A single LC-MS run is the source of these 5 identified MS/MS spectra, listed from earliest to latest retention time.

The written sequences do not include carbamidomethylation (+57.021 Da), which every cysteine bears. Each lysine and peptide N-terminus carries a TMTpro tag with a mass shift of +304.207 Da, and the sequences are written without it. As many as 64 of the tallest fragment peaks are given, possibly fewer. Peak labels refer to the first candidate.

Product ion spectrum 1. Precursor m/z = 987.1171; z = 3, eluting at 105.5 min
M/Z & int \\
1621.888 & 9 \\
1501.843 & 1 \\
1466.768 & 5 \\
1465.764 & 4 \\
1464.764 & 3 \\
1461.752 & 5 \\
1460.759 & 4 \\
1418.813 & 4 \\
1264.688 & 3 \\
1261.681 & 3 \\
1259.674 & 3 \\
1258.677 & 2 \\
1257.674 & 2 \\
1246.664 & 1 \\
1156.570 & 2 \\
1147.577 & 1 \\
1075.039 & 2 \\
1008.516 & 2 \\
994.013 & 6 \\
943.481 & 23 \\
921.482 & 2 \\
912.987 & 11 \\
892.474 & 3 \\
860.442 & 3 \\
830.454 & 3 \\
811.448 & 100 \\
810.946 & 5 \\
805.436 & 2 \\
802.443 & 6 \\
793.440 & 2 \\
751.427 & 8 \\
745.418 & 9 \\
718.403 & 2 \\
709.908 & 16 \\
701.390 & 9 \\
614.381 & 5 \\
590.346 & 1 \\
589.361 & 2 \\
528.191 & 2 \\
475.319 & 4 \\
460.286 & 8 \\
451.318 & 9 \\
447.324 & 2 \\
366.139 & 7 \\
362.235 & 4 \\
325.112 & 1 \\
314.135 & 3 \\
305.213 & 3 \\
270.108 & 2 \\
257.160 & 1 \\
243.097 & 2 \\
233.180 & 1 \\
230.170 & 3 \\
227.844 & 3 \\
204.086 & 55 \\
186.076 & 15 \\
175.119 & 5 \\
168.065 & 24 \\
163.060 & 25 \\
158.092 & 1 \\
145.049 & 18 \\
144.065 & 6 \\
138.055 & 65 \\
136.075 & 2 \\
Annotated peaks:
  451.318 y1
  614.381 y2
  830.454 y4
  362.235 b1
  475.319 b2
  589.361 b3
  718.403 b4
  805.436 b5
  447.324 a2
  138.055 oxonium HexNAc fragment
  144.065 oxonium HexNAc fragment
  168.065 oxonium HexNAc-2H2O
  186.076 oxonium HexNAc-H2O
  204.086 oxonium HexNAc
  366.139 oxonium HexHexNAc
  528.191 oxonium Hex2HexNAc
  709.908 Y0 2+
  811.448 Y1 2+
  912.987 Y2 2+
  994.013 Y3 2+
  1075.039 Y4 2+
  1418.813 Y0
  1621.888 Y1
  136.075 Imm-Y
  305.213 intact tag
Possible identities:
- GIN[Glycan:HexNAc2Hex7]ESYK - highly likely, 90%
PTMs: an N-glycan of composition HexNAc2Hex7 on N3 | Mass error: -1.8 ppm | Protein: Palmitoyl-protein thioesterase 1 (PPT1, P50897) | Species: Homo sapiens | Observed mass: 2958.329 Da | Residues the ladder does not order: none

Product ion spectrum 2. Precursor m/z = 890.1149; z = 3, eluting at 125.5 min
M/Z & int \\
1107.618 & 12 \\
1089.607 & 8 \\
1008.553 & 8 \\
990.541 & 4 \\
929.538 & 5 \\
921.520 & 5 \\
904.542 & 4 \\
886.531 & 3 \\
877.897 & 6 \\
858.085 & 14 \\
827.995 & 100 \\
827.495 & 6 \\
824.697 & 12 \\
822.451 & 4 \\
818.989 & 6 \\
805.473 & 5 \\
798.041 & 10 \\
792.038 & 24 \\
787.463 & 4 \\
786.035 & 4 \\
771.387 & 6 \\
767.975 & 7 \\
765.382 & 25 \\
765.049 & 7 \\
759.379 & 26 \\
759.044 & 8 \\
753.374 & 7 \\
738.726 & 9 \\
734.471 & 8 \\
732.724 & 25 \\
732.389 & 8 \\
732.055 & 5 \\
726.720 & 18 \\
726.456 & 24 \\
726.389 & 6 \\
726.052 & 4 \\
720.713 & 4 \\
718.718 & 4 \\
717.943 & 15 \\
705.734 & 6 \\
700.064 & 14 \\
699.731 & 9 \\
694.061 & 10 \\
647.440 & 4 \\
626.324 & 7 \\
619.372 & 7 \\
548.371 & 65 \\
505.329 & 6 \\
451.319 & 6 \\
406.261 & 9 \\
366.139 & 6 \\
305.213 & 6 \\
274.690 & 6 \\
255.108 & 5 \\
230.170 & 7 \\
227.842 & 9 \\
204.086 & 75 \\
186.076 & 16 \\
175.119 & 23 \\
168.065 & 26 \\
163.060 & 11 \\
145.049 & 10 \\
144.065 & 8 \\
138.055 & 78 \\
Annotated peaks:
  451.319 y1
  548.371 y2
  274.690 y2 2+
  647.440 y3
  734.471 y4
  406.261 b1
  505.329 b2
  619.372 b3
  805.473 b5
  904.542 b6
  787.463 b5-H2O
  886.531 b6-H2O
  138.055 oxonium HexNAc fragment
  144.065 oxonium HexNAc fragment
  168.065 oxonium HexNAc-2H2O
  186.076 oxonium HexNAc-H2O
  204.086 oxonium HexNAc
  366.139 oxonium HexHexNAc
  726.456 Y0 2+
  827.995 Y1 2+
  929.538 Y2 2+
  305.213 intact tag
Possible identities:
- TVN[Glycan:HexNAc2Hex5]VSVPK - highly likely, 90%
PTMs: an N-glycan of composition HexNAc2Hex5 on N3 | Mass error: -0.2 ppm | Protein: Lipid scramblase CLPTM1L (CLPTM1L, Q96KA5) | Species: Homo sapiens | Observed mass: 2667.323 Da | Residues the ladder does not order: none

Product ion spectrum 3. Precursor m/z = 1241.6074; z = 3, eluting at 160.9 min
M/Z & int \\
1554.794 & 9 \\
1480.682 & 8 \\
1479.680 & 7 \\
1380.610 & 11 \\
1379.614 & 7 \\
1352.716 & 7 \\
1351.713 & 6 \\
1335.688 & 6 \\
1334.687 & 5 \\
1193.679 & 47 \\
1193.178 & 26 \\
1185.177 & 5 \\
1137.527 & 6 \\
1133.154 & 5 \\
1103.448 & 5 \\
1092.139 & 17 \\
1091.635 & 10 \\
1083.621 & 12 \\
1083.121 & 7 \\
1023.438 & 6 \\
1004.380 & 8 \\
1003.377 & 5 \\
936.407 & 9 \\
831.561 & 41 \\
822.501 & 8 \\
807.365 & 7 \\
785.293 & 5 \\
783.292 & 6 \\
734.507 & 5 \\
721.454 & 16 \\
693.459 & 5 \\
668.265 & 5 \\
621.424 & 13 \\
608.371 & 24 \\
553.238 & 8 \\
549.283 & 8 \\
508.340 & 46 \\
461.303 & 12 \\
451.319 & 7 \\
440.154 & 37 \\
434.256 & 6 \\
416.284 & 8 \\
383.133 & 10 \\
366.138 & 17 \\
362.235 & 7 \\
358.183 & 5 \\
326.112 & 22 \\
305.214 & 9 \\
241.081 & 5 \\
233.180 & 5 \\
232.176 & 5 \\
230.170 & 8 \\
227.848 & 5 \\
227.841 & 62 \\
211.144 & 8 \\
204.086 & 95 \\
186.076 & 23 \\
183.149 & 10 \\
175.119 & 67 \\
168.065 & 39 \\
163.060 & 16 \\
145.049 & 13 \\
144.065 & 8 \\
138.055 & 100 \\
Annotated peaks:
  451.319 y1
  508.340 y2
  621.424 y3
  734.507 y4
  831.561 y5
  416.284 y5 2+
  362.235 b1
  461.303 b2
  608.371 b3
  721.454 b4
  822.501 b5
  1351.713 b10
  1334.687 b10-NH3
  693.459 a4
  138.055 oxonium HexNAc fragment
  144.065 oxonium HexNAc fragment
  168.065 oxonium HexNAc-2H2O
  186.076 oxonium HexNAc-H2O
  204.086 oxonium HexNAc
  366.138 oxonium HexHexNAc
  1091.635 Y0 2+
  1193.178 Y1 2+
  183.149 int(PL-CO)
  211.144 int(PL)
  305.214 intact tag
  1092.139 Y0 2+ M+1
  1193.679 Y1 2+ M+1
  1335.688 b10-NH3 M+1
  1352.716 b10 M+1
Possible identities:
- GVFITN[Glycan:HexNAc2Hex7]ETGQPLIGK - highly likely, 90%
PTMs: an N-glycan of composition HexNAc2Hex7 on N6 | Mass error: +1.7 ppm | Protein: Lysosomal alpha-glucosidase (GAA, P10253) | Species: Homo sapiens | Observed mass: 3721.800 Da | Residues the ladder does not order: N6-Q10

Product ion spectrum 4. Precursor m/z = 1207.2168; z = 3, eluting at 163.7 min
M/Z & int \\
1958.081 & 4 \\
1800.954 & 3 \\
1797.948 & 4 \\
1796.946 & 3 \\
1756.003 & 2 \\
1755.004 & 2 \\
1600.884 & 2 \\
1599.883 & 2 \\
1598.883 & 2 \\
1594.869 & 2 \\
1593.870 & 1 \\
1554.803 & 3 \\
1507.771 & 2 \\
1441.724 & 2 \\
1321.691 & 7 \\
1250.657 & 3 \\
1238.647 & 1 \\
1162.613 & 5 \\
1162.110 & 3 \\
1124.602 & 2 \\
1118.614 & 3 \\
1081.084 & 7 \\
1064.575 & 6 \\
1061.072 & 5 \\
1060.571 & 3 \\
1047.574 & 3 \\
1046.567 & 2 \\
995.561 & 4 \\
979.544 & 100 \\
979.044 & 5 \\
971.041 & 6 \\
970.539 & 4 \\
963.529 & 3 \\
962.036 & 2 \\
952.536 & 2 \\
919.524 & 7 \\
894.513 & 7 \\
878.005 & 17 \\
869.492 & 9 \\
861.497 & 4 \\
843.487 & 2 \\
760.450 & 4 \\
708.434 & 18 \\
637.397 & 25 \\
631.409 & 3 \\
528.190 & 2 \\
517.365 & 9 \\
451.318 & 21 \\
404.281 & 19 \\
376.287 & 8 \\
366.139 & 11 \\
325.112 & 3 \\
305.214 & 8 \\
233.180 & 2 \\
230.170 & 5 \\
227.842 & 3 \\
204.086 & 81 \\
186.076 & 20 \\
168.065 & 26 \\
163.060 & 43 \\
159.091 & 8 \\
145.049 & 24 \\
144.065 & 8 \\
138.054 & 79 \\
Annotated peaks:
  451.318 y1
  637.397 y2
  708.434 y3
  894.513 y4
  995.561 y5
  1124.602 y6
  1238.647 y7
  404.281 b1
  517.365 b2
  631.409 b3
  760.450 b4
  861.497 b5
  1047.574 b6
  1118.614 b7
  843.487 b5-H2O
  376.287 a1
  138.054 oxonium HexNAc fragment
  144.065 oxonium HexNAc fragment
  168.065 oxonium HexNAc-2H2O
  186.076 oxonium HexNAc-H2O
  204.086 oxonium HexNAc
  366.139 oxonium HexHexNAc
  528.190 oxonium Hex2HexNAc
  878.005 Y0 2+
  979.544 Y1 2+
  1081.084 Y2 2+
  1162.110 Y3 2+
  1755.004 Y0
  1958.081 Y1
  159.091 Imm-W
  305.214 intact tag
  1162.613 Y3 2+ M+1
  1756.003 Y0 M+1
Possible identities:
- VIN[Glycan:HexNAc2Hex9]ETWAWK - highly likely, 90%
PTMs: an N-glycan of composition HexNAc2Hex9 on N3 | Mass error: -1.9 ppm | Protein: Hypoxia up-regulated protein 1 (HYOU1, Q9Y4L1) | Species: Homo sapiens | Observed mass: 3618.629 Da | Residues the ladder does not order: none

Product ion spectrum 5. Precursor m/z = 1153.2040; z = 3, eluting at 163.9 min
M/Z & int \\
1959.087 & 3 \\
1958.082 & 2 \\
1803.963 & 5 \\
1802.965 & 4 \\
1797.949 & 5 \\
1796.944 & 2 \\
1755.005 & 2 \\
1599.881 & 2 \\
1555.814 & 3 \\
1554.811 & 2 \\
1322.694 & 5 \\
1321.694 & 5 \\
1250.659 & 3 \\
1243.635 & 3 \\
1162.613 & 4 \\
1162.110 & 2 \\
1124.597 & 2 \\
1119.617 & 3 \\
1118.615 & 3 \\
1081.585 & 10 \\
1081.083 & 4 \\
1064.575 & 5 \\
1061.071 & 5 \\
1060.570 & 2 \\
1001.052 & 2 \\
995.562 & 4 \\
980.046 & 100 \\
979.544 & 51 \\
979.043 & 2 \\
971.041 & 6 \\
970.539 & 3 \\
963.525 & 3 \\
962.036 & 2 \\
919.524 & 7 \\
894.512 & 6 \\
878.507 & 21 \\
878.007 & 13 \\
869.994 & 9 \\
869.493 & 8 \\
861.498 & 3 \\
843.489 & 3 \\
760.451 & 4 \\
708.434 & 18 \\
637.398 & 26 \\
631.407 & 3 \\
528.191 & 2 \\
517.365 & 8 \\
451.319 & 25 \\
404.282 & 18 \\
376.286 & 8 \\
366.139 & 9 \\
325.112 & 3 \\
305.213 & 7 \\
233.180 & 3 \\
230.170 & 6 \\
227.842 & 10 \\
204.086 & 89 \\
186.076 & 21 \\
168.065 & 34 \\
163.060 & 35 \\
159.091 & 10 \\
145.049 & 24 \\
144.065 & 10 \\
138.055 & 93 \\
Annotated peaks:
  451.319 y1
  637.398 y2
  708.434 y3
  894.512 y4
  995.562 y5
  1124.597 y6
  404.282 b1
  517.365 b2
  631.407 b3
  760.451 b4
  861.498 b5
  1118.615 b7
  843.489 b5-H2O
  376.286 a1
  138.055 oxonium HexNAc fragment
  144.065 oxonium HexNAc fragment
  168.065 oxonium HexNAc-2H2O
  186.076 oxonium HexNAc-H2O
  204.086 oxonium HexNAc
  366.139 oxonium HexHexNAc
  528.191 oxonium Hex2HexNAc
  878.007 Y0 2+
  979.544 Y1 2+
  1081.083 Y2 2+
  1162.110 Y3 2+
  1755.005 Y0
  1958.082 Y1
  159.091 Imm-W
  305.213 intact tag
  878.507 Y0 2+ M+1
  980.046 Y1 2+ M+1
  1081.585 Y2 2+ M+1
  1119.617 b7 M+1
  1162.613 Y3 2+ M+1
  1959.087 Y1 M+1
Possible identities:
- VIN[Glycan:HexNAc2Hex8]ETWAWK - highly likely, 90%
PTMs: an N-glycan of composition HexNAc2Hex8 on N3 | Mass error: +2.2 ppm | Protein: Hypoxia up-regulated protein 1 (HYOU1, Q9Y4L1) | Species: Homo sapiens | Observed mass: 3456.590 Da | Residues the ladder does not order: none

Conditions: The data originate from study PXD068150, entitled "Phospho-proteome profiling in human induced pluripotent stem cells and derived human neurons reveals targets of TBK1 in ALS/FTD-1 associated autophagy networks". The sample analysed here came from Homo sapiens. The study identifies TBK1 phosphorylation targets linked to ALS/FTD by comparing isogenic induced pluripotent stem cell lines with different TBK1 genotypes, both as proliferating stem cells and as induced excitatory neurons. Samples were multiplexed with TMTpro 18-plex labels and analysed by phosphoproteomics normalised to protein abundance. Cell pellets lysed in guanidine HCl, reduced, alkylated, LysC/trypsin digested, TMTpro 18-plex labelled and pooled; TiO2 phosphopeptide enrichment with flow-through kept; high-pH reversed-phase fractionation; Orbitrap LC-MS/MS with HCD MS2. The proteins had been digested by trypsin. For these spectra the fragmentation method was HCD.